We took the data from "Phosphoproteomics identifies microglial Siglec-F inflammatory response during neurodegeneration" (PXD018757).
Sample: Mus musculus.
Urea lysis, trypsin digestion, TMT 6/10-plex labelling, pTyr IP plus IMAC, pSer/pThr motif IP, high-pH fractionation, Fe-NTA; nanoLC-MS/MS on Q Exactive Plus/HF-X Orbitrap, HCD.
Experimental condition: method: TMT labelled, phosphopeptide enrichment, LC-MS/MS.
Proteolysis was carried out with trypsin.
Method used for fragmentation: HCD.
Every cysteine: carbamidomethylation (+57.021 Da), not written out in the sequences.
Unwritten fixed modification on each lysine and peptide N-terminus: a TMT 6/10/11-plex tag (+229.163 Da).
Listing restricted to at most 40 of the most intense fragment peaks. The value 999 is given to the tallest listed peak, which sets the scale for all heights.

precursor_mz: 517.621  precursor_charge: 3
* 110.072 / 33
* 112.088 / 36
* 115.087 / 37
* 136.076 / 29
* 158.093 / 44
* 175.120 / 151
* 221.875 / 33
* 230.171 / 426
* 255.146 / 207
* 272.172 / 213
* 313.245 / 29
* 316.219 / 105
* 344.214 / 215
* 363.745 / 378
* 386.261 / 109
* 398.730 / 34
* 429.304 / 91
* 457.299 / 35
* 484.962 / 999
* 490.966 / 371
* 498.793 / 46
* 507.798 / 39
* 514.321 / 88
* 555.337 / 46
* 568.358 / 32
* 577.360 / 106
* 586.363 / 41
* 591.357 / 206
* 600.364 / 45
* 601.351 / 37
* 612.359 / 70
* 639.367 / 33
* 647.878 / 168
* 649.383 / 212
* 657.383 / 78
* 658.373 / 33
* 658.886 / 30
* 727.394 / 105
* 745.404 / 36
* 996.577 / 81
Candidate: NLGSGS(ph)PKPR
Match confidence: 99%
Formula: C58[13C]8H114N17[15N]2O21P | Calculated mass: 1549.8383 Da | Backbone bonds with an ion: 8 of 9 | Source protein: Dihydropyrimidinase-related protein 2 (Dpysl2, A0AAQ4VMY7) | Precursor neutral mass: 1549.841 Da | Residues the ladder does not order: P7-K8
Interpreted peaks:
* 110.072 / 33 <none>
* 112.088 / 36 <Imm-R-NH3>
* 115.087 / 37 <none>
* 136.076 / 29 <none>
* 158.093 / 44 <y1-NH3>
* 175.120 / 151 <y1>
* 221.875 / 33 <none>
* 230.171 / 426 <intact tag>
* 255.146 / 207 <y2-NH3>
* 272.172 / 213 <y2>
* 313.245 / 29 <none>
* 316.219 / 105 <a1>
* 344.214 / 215 <b1>
* 363.745 / 378 <y4++>
* 386.261 / 109 <none>
* 398.730 / 34 <none>
* 429.304 / 91 <a2>
* 457.299 / 35 <b2>
* 484.962 / 999 <parent-H3PO4+++>
* 490.966 / 371 <none>
* 498.793 / 46 <y8-H3PO4++>
* 507.798 / 39 <none>
* 514.321 / 88 <b3>
* 555.337 / 46 <y9-H3PO4++>
* 568.358 / 32 <none>
* 577.360 / 106 <none>
* 586.363 / 41 <none>
* 591.357 / 206 <b8-H3PO4++>
* 600.364 / 45 <none>
* 601.351 / 37 <b4>
* 612.359 / 70 <none>
* 639.367 / 33 <none>
* 647.878 / 168 <none>
* 649.383 / 212 <none>
* 657.383 / 78 <none>
* 658.373 / 33 <b5>
* 658.886 / 30 <none>
* 727.394 / 105 <b6-H3PO4>
* 745.404 / 36 <none>
* 996.577 / 81 <y8-H3PO4>